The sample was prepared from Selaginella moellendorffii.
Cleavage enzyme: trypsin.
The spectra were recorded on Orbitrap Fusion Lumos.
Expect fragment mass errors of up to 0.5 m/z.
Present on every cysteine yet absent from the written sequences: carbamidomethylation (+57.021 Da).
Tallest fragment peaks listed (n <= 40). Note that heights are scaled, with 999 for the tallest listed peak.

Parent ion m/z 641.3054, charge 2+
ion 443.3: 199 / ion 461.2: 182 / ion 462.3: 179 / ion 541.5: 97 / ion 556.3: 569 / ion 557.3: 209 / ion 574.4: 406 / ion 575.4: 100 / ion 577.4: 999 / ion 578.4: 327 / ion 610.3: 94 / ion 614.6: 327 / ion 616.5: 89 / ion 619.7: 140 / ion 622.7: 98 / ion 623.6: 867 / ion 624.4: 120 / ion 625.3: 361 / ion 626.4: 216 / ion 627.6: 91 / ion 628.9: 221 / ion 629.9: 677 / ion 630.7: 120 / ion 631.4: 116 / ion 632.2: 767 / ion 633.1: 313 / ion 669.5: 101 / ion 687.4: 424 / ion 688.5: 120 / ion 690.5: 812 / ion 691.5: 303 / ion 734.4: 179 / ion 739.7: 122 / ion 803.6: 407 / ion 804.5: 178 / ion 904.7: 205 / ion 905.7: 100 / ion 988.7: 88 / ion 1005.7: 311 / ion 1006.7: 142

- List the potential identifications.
    EM[Oxidation]TTLLDWEK (prob. 0.99)

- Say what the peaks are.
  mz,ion
462.3,y3
574.4,b5-18
575.4,b5-18 iso1
577.4,y4
578.4,y4 iso1
632.2,p-18^2
690.5,y5
691.5,y5 iso1
803.6,y6
804.5,y6 iso1
904.7,y7
905.7,y7 iso1
988.7,y8-17 or b8-18
1005.7,y8
1006.7,y8 iso1